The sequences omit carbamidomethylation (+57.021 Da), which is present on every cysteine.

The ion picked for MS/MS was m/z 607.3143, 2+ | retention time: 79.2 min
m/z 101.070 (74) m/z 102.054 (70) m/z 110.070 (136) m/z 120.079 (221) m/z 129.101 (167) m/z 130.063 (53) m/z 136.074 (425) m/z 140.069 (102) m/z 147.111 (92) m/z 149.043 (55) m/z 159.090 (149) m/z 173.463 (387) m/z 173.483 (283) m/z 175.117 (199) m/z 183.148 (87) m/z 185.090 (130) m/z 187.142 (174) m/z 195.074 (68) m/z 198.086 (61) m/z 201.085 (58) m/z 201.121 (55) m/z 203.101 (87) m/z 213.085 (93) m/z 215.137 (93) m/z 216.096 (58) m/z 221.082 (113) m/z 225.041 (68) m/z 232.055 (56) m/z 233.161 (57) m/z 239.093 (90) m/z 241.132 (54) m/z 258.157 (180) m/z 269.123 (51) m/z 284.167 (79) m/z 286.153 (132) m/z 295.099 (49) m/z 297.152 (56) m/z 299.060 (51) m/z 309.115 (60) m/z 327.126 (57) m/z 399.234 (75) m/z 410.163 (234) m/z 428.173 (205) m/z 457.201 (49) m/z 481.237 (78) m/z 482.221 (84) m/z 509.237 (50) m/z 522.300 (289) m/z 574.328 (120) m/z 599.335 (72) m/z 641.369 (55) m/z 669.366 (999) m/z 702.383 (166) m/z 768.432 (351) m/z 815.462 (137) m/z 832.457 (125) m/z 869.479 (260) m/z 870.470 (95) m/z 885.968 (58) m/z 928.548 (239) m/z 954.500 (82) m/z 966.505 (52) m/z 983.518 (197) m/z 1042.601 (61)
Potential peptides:
1. ETNTVFSFLR, high
Modified residues: none; Elemental formula: C55H84N14O17; Explained intensity: 36%; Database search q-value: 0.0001; Species: Labeo rohita; Observed mass: 1212.614 Da
Peak annotations:
mz,ion
669.366,y5
768.432,y6
522.300,y4
869.479,y7
120.079,imm. F
428.173,b4-H2O
175.117,y1
983.518,y8
213.085,b2-H2O
203.101,a2
481.237,internal-VFSF
102.054,a1
327.126,b3-H2O

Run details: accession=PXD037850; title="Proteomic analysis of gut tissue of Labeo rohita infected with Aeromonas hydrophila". Sample species: Labeo rohita. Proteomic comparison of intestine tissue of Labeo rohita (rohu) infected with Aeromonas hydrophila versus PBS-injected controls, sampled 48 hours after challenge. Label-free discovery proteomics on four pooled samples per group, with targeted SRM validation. Protease: trypsin. Instrument and fragmentation method: Orbitrap Fusion, HCD.